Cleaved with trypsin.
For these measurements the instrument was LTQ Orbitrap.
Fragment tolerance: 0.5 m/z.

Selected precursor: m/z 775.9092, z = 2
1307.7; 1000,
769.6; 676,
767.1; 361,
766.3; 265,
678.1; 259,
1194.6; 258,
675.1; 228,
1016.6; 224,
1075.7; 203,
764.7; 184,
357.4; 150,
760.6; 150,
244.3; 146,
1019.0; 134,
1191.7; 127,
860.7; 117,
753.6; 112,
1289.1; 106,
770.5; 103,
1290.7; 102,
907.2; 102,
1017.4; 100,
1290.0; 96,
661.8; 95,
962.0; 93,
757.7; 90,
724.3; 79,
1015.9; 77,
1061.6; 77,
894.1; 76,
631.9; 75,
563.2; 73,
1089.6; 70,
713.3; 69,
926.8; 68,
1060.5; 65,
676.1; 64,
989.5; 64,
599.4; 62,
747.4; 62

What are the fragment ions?
1307.7 = b11; 767.1 = p-H2O++; 1194.6 = b10; 357.4 = y3; 244.3 = y2; 1191.7 = y10; 860.7 = y7; 1290.7 = b11-NH3; 989.5 = y8; 599.4 = y5

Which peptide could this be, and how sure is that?
VFISDEFNELLPK
Probability: 99%

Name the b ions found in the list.
b10 and b11.

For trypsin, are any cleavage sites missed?
No site was missed.

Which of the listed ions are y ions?
y2, y3, y5, y7, y8 and y10.